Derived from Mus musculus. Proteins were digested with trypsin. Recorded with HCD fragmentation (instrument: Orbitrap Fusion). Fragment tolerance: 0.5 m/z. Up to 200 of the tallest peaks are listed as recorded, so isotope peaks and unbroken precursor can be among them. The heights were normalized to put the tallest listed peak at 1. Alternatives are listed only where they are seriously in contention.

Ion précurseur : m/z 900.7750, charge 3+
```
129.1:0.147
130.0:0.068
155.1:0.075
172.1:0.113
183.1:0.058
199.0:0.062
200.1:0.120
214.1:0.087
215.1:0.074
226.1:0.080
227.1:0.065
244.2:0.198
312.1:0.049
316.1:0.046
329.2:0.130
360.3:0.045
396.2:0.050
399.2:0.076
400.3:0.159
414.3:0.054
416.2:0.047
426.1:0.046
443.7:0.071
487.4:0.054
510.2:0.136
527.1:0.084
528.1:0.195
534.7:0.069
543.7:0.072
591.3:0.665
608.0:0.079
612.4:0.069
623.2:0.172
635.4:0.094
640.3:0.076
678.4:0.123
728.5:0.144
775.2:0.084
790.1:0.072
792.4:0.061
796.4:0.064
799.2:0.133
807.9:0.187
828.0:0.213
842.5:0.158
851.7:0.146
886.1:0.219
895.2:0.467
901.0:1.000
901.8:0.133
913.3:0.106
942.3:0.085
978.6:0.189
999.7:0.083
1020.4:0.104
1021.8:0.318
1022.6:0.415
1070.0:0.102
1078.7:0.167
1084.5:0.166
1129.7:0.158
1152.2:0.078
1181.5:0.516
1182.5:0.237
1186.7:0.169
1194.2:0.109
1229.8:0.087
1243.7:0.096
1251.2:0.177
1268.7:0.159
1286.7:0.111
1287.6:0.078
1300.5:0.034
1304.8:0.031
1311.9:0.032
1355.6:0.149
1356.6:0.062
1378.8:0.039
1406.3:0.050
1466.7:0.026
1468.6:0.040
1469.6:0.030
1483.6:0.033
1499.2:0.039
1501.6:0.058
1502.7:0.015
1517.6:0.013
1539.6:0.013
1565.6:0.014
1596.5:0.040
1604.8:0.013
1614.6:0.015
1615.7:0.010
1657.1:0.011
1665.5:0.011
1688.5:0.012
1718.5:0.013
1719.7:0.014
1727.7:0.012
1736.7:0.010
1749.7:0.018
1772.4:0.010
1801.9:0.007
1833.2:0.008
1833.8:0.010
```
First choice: QAEDTISNASSQLSSPPTSPQSSPRK
Certainty: 98%
Molecular formula: C110H182N34O45 | Precursor mass error: +1.2 ppm | Share of listed intensity explained: 53% | Protein's organism: Mus musculus | Observed mass: 2699.303 Da
Annotated peaks:
y1-H2O	129.1
a2	172.1
b2	200.1
y4^2+	244.2
b3-NH3	312.1
b3	329.2
y3	400.3
a4	416.2
b4-H2O	426.1
y8^2+	443.7
y4	487.4
b5-H2O or y15-H2O^3+	527.1
b5-NH3	528.1
y17^3+ or y11^2+	591.3
b6-H2O	640.3
y13^2+	678.4
y15-H2O^2+	790.1
y15^2+ or y7	799.2
y16^2+	842.5
y17^2+	886.1
precursor-H2O^3+	895.2
b9-NH3	913.3
y19^2+	978.6
y20^2+	1021.8
y21-NH3^2+ or y21-H2O^2+	1070.0
y21^2+	1078.7
y10	1084.5
y11	1181.5
y11 isotope	1182.5
y23^2+	1186.7
y24^2+	1251.2
y12	1268.7
y25^2+	1286.7
y13	1355.6
y13 isotope	1356.6
y14	1468.6
y14 isotope	1469.6
b15-H2O	1501.6
y15	1596.5